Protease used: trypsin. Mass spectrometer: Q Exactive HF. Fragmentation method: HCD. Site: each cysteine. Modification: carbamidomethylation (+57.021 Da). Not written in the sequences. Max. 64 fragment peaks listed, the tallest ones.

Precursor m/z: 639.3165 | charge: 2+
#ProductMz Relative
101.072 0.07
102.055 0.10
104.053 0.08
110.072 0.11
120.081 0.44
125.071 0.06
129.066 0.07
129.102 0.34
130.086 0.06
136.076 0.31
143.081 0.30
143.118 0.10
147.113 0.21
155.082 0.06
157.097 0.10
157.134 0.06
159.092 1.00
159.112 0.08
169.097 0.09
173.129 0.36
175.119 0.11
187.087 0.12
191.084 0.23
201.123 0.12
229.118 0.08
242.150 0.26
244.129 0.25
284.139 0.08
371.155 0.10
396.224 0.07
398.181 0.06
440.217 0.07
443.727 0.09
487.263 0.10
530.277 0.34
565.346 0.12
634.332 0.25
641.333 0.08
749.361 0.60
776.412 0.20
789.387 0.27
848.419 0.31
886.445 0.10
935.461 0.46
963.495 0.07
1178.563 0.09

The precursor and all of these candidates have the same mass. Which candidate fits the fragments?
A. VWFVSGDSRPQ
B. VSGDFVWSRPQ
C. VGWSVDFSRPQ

Best fit: C
For the b and y ions, the match counts are 3 for A, 3 for B and 8 for C.

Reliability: 0.99
Peak identities:
| m/z | ion |
|---|---|
| 101.072 | imm(Q) |
| 120.081 | imm(F) |
| 129.066 | y1-18 |
| 129.102 | a2 |
| 157.097 | b2 |
| 159.092 | imm(W) |
| 244.129 | y2 |
| 487.263 | y4 |
| 634.332 | y5 |
| 749.361 | y6 |
| 848.419 | y7 |
| 935.461 | y8 |
| 1178.563 | y10 |